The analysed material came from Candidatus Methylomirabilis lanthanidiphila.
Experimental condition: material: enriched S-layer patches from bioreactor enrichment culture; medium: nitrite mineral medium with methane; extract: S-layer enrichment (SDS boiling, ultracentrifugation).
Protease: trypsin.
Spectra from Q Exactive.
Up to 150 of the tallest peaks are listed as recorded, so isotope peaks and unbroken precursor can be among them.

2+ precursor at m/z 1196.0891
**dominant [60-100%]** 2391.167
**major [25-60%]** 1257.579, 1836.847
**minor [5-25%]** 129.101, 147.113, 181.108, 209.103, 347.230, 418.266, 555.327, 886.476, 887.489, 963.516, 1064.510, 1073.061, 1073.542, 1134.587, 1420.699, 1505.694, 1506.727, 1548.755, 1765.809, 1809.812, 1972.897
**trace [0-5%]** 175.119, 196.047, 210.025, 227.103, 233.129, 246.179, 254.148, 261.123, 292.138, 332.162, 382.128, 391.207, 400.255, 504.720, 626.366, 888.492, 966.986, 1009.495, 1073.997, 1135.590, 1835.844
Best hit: MDTPELRPTTDFTPYAHATVK
Estimated probability: 99%
Modifications: none
Monoisotopic mass: 2390.1576 Da
Precursor mass error: +2.5 ppm
Protein match: Methane monooxygenase (MELA_02441, A0A564ZMG2)
Residues: 262-282
Stretches of unproven order: M1-D2, T3-R7, P8-D11, F12-T13, P14-Y15
Fragment assignments:
129.101: y1-18
147.113: y1
181.108: internal AH-28
209.103: internal AH
227.103: internal PE
233.129: internal PY-28
246.179: y2
261.123: internal PY
332.162: internal PYA
347.230: y3
400.255: y4-18
418.266: y4
555.327: y5
626.366: y6
886.476: y8
1064.510: b19-18(2+)
1073.061: y19(2+)
1134.587: y10
1135.590: y10 13C
1257.579: b11
1505.694: b13
1548.755: y14
1765.809: b15
1836.847: b16
2391.167: precursor